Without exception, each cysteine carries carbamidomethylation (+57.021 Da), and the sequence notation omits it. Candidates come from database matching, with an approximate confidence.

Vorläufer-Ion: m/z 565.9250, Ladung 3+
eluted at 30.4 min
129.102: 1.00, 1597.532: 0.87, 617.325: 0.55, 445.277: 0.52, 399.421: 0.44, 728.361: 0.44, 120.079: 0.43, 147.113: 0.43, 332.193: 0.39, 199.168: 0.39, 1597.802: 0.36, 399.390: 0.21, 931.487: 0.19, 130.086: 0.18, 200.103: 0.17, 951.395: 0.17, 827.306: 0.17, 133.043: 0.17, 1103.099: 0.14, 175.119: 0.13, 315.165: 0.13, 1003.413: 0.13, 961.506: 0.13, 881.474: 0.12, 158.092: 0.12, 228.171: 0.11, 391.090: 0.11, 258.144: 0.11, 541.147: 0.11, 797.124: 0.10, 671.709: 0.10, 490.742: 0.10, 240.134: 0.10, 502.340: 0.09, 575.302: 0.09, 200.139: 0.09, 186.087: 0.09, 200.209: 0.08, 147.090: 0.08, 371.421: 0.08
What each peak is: y1 at 147.113 | y3 at 332.193 | y4 at 445.277 | y6 at 617.325 | b2 at 228.171 | b8 at 951.395 | y1-H2O at 129.102 | y1-NH3 at 130.086 | y2-NH3 at 258.144 | y3-NH3 at 315.165 | y7-NH3 at 728.361 | internal-CDD at 391.090 | F immonium at 120.079 | C(cam) immonium at 133.043
Best hit: VKEGFCDDQGDLGQK
Posterior probability: 0.90
Chemical formula: C70H110N20O27S; Calculated monoisotopic mass: 1694.7570 Da; Explained intensity: 50%; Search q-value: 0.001; Neutral mass: 1694.753 Da; Stretches of unproven order: V1-K2, E3-D8, G10-D11, G13-Q14

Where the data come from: Organism(s): Schistosoma mansoni. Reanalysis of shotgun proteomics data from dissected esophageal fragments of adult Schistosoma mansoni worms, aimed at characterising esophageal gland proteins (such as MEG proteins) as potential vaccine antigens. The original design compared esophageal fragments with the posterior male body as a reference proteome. The sample: material: esophageal fragment of adult worm; time: adult, 45 days after mouse infection. The enzyme used for digestion was trypsin. The mass spectrometer used for acquisition was Q Exactive HF.